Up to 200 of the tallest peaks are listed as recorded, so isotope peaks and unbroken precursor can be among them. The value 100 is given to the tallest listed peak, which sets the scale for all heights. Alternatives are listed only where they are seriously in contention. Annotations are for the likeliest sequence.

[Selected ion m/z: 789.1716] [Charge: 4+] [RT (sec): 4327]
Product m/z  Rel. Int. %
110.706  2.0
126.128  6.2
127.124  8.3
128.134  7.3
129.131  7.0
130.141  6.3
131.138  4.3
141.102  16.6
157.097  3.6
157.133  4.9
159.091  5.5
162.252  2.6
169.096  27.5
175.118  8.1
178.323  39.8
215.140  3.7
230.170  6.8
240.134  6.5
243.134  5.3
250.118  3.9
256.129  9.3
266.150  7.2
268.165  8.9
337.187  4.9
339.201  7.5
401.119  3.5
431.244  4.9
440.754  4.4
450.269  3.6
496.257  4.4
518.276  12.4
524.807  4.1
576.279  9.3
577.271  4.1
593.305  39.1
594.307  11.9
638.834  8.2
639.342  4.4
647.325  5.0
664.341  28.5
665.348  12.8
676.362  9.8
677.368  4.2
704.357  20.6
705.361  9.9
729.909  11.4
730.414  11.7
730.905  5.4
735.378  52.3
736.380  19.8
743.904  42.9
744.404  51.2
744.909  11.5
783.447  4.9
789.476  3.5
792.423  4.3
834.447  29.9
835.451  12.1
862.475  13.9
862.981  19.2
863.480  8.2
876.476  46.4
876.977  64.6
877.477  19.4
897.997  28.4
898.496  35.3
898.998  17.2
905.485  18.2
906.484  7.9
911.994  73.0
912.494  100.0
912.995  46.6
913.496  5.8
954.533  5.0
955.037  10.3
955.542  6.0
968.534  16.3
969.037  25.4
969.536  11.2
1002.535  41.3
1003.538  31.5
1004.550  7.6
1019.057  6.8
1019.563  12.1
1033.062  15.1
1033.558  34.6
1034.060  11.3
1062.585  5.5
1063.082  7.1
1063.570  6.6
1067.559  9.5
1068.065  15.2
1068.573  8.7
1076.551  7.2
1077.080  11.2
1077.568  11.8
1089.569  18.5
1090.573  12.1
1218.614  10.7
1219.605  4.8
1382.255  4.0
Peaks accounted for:
reporter ion	126.128
reporter ion	127.124
reporter ion	128.134
reporter ion	129.131
reporter ion	130.141
reporter ion	131.138
int PA-CO	141.102
immonium W	159.091
int PA	169.096
y1+	175.118
int IE-CO	215.140
cleaved tag	230.170
int PAA	240.134
int IE	243.134
int SPA	256.129
int PPA	266.150
int PAV	268.165
int PPAA	337.187
int PAVA	339.201
b3+	431.244
int PPAAI	450.269
y4+	496.257
b4+	518.276
y5-NH3+	576.279
y5+	593.305
y5+ iso1	594.307
b10++	638.834
y6+	664.341
y6+ iso1	665.348
a5+	676.362
a5+ iso1	677.368
b5+	704.357
b5+ iso1	705.361
y7+	735.378
y7+ iso1	736.380
b12++	743.904
b12++ iso1	744.404
b12++ iso2	744.909
b13++	792.423
y8+	834.447
y8+ iso1	835.451
b15++	876.476
b15++ iso1	876.977
b15++ iso2	877.477
y9+	905.485
y9+ iso1	906.484
b16++	911.994
b16++ iso1	912.494
b16++ iso2	912.995
b16++ iso3	913.496
b17++	968.534
b17++ iso1	969.037
b17++ iso2	969.536
y10+	1002.535
y10+ iso1	1003.538
y10+ iso2	1004.550
b18++	1033.062
b18++ iso1	1033.558
b18++ iso2	1034.060
b19-H2O++	1067.559
b19-NH3++	1068.065
b19-NH3++ iso1	1068.573
y11+	1089.569
y11+ iso1	1090.573
y12+	1218.614
Top candidate: (tmt)-GGSSWPGYVRPLPPAAIESPAVAAPAYSR
Estimated probability: 99%
Elemental formula: C142[13C]4H222N37[15N]O40 | Calculated mass: 3152.6610 Da | Precursor error: -1.2 ppm | Share of listed intensity explained: 78% | From protein: Heat shock protein beta-1 (HSPB1, P04792) | Position in protein: 47-75 | Taxon: Homo sapiens | Neutral mass: 3152.657 Da | Peptide ends: one end was not made by the enzyme | Residues whose order the peaks leave open: G1-S3, P6-R10, P11-L12, P14-A15, A26-S28

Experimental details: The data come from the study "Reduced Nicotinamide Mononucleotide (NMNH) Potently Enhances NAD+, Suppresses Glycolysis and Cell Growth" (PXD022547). Organism: Homo sapiens. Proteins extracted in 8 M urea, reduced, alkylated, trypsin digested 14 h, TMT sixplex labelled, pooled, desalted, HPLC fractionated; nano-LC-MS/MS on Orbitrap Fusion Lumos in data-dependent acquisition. Recorded for this sample: material: cultured cells. Proteolytic enzyme: trypsin. Mass spectrometer: Orbitrap Fusion Lumos. Fragmentation method: HCD.